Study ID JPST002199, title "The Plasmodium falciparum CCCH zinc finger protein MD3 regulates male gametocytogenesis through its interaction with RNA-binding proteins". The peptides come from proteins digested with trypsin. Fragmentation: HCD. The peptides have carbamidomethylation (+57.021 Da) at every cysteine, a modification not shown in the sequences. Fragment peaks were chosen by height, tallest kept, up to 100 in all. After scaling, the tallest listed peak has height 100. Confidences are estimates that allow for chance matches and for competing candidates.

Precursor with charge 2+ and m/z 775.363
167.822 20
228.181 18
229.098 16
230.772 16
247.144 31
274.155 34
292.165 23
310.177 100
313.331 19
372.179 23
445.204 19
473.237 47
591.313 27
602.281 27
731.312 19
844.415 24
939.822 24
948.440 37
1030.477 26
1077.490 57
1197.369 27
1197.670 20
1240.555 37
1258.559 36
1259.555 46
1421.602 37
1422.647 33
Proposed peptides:
1) KYNNGELEEYYK - 99%
Modified residues: none
Elemental formula: C70H100N16O24
Explained intensity: 68%
Bonds covered: 8 of 11
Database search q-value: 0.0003
Neutral mass: 1548.711 Da
Order taken from the database: G5-E6, Y11-K12
Ions assigned: 274.16: b2-H2O; 292.17: b2; 310.18: y2; 372.18: internal-ELE; 473.24: y3; 602.28: y4; 731.31: y5; 844.42: y6; 948.44: b8; 1030.48: y8; 1077.49: b9; 1240.56: b10; 1258.56: y10; 1259.56: y10 isotope; 1421.60: y11